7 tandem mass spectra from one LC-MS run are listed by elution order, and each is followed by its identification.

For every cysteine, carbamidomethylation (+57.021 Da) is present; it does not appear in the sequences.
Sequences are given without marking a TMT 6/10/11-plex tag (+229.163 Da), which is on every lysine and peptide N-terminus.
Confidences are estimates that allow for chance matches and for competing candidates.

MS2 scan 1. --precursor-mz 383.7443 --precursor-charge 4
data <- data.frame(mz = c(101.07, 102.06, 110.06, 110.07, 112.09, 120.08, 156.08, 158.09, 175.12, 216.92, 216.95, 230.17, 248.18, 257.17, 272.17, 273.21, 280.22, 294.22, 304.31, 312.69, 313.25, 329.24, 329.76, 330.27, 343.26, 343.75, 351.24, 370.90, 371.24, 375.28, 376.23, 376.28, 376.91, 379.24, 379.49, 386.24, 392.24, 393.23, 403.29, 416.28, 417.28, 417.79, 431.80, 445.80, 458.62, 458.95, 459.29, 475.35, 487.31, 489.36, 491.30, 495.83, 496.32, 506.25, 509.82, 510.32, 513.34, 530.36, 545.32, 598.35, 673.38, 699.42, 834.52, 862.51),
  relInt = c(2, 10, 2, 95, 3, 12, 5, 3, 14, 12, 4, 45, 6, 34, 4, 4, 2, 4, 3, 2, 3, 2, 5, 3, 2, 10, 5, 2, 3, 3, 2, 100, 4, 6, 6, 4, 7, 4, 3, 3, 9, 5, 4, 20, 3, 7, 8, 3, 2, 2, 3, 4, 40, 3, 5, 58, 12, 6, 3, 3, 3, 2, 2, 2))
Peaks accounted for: 102.06 imm E, 110.07 imm H, 120.08 imm F, 230.17 cleaved tag, 257.17 y2(2+), 294.22 b1(2+), 312.69 y3-H2O(2+), 343.75 b2(2+), 376.28 y1, 379.24 prec-H2O(4+), 379.49 prec-H2O(4+) 13C, 417.28 b3(2+), 445.80 b4(2+), 510.32 b5(2+), 513.34 y2
Leading candidate: KVFGEHK
Probability correct: 95%
Bonds covered: 6 of 6 | Neutral mass: 1530.948 Da

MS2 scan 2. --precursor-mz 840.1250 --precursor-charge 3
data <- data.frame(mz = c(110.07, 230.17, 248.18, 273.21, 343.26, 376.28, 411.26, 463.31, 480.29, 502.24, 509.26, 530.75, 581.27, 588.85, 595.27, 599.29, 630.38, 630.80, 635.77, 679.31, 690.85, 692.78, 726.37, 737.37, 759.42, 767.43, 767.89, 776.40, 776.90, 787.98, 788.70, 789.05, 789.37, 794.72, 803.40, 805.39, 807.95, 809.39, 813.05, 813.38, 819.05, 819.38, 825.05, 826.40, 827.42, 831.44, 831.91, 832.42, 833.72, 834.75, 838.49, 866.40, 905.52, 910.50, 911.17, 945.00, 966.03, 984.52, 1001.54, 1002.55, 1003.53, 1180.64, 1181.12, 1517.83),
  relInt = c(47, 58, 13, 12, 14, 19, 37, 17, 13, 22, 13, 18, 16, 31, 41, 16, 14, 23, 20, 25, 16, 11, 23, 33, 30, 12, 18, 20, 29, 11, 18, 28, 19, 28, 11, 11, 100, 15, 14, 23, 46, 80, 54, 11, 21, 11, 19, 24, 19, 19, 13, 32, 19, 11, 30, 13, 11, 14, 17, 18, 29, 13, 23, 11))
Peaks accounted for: 110.07 imm H, 230.17 cleaved tag, 343.26 b1, 376.28 y1, 588.85 y6(2+), 630.38 b3, 759.42 y9(2+), 767.43 b4, 838.49 b5, 945.00 y12(2+), 1001.54 b6, 1002.55 b6 13C, 1517.83 y9
Leading candidate: LTWHAYPEDAENKEK
Probability correct: 99%
Bonds covered: 7 of 14 | Neutral mass: 2517.353 Da

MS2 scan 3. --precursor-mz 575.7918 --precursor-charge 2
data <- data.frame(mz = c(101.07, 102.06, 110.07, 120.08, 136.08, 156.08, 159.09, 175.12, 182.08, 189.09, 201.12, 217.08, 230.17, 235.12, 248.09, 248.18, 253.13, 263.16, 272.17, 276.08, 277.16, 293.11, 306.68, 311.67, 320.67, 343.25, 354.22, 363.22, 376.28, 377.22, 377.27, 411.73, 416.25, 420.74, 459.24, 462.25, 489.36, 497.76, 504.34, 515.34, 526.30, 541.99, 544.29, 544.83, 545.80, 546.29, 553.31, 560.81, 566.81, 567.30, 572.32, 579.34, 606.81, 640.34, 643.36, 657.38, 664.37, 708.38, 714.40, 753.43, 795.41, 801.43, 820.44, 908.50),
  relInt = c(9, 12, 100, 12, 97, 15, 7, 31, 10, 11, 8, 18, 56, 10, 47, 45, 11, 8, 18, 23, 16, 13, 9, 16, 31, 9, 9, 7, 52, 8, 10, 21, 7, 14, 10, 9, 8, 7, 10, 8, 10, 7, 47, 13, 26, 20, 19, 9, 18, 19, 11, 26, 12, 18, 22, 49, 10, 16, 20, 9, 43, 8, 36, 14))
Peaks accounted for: 102.06 imm E, 110.07 imm H, 136.08 imm Y, 159.09 imm W, 182.08 y1, 230.17 cleaved tag, 293.11 y2-H2O, 377.22 b4(2+), 411.73 b5-H2O(2+), 416.25 b1, 420.74 b5(2+), 553.31 b2, 640.34 b3, 753.43 b4
Leading candidate: WHSLSEY
Probability correct: 95%
Bonds covered: 6 of 6 | Neutral mass: 1149.569 Da
Probable second peptide in the scan: QADLYISEGLHPR, 3+, precursor 576.65. Ions: 175.12 y1, 272.17 y2, 544.29 b3, 579.34 y5, 657.38 b4, 708.38 y6, 795.41 y7, 820.44 b5

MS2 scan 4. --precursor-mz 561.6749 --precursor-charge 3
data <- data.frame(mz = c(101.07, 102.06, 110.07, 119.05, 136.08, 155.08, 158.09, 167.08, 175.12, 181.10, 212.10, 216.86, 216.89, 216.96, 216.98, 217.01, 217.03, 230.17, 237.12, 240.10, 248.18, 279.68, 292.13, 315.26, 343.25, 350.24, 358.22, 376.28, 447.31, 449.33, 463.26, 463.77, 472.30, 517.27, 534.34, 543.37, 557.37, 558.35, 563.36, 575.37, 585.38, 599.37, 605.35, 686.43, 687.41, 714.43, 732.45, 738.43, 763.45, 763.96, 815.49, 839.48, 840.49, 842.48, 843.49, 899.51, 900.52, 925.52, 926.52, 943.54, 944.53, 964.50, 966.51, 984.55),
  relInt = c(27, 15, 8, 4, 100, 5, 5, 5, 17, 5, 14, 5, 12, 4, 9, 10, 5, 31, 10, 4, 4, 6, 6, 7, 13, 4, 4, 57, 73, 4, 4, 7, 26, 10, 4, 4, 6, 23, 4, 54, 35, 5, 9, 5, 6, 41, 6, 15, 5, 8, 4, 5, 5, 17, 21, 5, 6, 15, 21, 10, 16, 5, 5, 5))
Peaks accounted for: 101.07 imm Q, 102.06 imm E, 158.09 y1-NH3, 175.12 y1, 230.17 cleaved tag, 315.26 a1, 343.25 b1, 350.24 b4(2+), 534.34 b8(2+), 543.37 b3, 984.55 y9
Leading candidate: LSLRPTVAELQAR
Probability correct: 90%
Bonds covered: 5 of 12 | Neutral mass: 1682.003 Da
Probable second peptide in the scan: LELEQTYQAK, 3+, precursor 560.99. Ions: 376.28 y1, 447.31 y2, 472.30 b2, 575.37 y3, 585.38 b3, 714.43 b4, 738.43 y4, 839.48 y5, 943.54 b6

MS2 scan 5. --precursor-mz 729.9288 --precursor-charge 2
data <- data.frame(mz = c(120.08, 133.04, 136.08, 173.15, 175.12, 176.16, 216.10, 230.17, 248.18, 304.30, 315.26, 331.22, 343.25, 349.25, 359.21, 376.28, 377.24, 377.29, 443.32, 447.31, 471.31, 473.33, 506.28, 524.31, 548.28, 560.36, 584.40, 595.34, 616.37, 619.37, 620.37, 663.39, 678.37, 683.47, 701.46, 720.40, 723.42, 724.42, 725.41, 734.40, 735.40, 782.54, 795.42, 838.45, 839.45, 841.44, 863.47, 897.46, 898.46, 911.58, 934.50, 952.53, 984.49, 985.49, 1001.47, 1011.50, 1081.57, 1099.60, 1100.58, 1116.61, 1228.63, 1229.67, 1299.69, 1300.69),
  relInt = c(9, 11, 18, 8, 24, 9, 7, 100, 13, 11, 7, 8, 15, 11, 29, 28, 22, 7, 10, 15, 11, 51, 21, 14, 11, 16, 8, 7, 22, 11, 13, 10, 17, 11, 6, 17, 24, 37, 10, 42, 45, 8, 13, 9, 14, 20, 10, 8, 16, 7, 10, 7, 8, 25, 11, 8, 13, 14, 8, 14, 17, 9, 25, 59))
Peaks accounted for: 175.12 y1, 230.17 cleaved tag, 315.26 a1, 343.25 b1, 443.32 a2, 471.31 b2, 548.28 y5, 584.40 b3, 683.47 b4, 782.54 b5, 911.58 b6, 1116.61 y10
Leading candidate: LQLVVESSAQR
Probability correct: 90%
Bonds covered: 7 of 10 | Neutral mass: 1457.843 Da
Probable second peptide in the scan: EFIDYSPK, 2+, precursor 728.91. Ions: 376.28 y1, 473.33 y2, 506.28 b2, 560.36 y3, 619.37 b3, 723.42 y4, 734.40 b4, 838.45 y5, 897.46 b5, 984.49 b6

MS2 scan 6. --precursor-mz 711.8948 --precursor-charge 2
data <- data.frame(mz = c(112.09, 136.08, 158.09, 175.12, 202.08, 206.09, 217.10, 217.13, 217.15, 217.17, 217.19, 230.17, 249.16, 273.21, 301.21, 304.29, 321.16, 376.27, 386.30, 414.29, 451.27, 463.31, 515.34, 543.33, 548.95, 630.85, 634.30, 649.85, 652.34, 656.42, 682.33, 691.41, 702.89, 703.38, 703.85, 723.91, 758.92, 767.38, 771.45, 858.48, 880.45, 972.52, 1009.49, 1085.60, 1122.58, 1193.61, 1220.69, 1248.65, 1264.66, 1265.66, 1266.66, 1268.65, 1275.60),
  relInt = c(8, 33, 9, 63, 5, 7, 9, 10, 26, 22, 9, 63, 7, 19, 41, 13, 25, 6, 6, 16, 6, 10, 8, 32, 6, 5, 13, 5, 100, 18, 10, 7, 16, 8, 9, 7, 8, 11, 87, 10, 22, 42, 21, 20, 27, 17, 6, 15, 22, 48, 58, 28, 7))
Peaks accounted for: 112.09 imm R-NH3, 136.08 imm Y, 158.09 y1-NH3, 175.12 y1, 202.08 internal SN, 230.17 cleaved tag, 273.21 a1, 301.21 b1, 321.16 y2-NH3, 386.30 a2, 414.29 b2, 451.27 y3, 515.34 a3, 543.33 b3, 652.34 y5, 656.42 b4, 702.89 prec-H2O(2+), 703.38 prec-NH3(2+), 771.45 b5, 858.48 b6, 880.45 y7, 972.52 b7, 1009.49 y8, 1085.60 b8, 1122.58 y9
Leading candidate: ALELDSNLYR
Probability correct: 99%
Bonds covered: 9 of 9 | Neutral mass: 1421.775 Da

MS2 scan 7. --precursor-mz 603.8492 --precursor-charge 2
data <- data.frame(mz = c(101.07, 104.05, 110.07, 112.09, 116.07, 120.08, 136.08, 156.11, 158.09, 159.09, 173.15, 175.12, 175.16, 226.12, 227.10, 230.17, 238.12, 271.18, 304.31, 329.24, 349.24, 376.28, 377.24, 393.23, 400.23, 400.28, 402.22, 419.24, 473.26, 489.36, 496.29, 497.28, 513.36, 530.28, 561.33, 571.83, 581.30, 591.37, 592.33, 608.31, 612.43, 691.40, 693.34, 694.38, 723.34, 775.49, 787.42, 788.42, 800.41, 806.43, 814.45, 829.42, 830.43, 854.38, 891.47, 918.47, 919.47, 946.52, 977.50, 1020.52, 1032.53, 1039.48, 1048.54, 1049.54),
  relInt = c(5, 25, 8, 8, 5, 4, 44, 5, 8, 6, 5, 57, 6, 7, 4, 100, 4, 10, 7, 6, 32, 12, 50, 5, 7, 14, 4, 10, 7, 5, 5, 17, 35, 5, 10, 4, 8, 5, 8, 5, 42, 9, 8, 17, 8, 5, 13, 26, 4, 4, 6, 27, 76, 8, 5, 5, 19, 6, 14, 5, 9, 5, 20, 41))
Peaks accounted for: 101.07 imm Q, 104.05 imm M, 112.09 imm R-NH3, 136.08 imm Y, 158.09 y1-NH3, 175.12 y1, 230.17 cleaved tag, 271.18 y2-NH3, 393.23 b1, 496.29 a2, 581.30 b3, 694.38 b4, 814.45 y7
Leading candidate: YMGIPQIR
Probability correct: 95%
Bonds covered: 4 of 7 | Neutral mass: 1205.684 Da

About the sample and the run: Material from Rattus norvegicus was analysed. The sample: material: adenohypophysis; multiplexed conditions: negative control and GnRH (gonadorelin) treated. Protein cleavage by trypsin. Fragmentation was carried out by HCD, with Q Exactive HF as the instrument.